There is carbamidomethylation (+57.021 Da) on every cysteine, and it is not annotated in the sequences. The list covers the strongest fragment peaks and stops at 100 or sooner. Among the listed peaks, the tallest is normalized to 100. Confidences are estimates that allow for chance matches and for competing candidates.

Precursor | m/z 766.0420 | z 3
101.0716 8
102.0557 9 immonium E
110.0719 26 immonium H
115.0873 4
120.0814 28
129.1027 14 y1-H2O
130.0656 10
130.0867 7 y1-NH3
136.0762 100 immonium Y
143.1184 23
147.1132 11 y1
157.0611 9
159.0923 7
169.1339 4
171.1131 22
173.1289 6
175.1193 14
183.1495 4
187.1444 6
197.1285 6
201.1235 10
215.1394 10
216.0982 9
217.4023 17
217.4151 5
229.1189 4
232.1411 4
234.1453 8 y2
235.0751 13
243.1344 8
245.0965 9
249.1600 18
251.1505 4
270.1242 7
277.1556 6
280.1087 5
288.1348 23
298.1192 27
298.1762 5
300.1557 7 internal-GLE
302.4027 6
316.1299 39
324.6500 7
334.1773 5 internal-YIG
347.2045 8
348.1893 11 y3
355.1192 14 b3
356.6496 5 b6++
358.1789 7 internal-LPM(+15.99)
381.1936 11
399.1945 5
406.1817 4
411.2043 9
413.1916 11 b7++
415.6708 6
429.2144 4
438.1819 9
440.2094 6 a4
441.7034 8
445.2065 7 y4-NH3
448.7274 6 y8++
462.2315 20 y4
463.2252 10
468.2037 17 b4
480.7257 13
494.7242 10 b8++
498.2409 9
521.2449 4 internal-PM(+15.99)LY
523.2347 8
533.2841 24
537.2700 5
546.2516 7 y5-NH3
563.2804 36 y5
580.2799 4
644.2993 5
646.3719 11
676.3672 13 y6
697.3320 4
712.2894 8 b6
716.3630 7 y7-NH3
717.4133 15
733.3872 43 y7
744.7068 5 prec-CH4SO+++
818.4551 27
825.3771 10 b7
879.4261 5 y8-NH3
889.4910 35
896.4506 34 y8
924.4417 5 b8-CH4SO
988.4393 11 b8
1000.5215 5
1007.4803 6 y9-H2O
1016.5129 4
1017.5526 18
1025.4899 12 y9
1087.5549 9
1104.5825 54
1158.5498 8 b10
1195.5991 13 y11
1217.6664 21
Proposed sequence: GCHLPM(+15.99)LYIGLEYGLTNNSK
Est. probability: 99%
Molecular formula: C101H158N26O31S2
Calculated mass: 2295.1028 Da
Precursor mass error: +0.6 ppm
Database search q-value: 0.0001
Protein's organism: Homo sapiens
Neutral mass: 2295.104 Da

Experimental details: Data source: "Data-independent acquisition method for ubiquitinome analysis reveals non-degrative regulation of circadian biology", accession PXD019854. Source species: Homo sapiens. Conditions of this sample: strain: U2OS; material: cells; treatment: MG132 (proteasome inhibitor); dose: 10 µM; time: 4 h; medium: DMEM with 10% fetal bovine serum; extract: diGly (K-ε-GG) antibody enrichment; fraction: pool P1. Digestion enzyme: trypsin. Acquired on Q Exactive with HCD.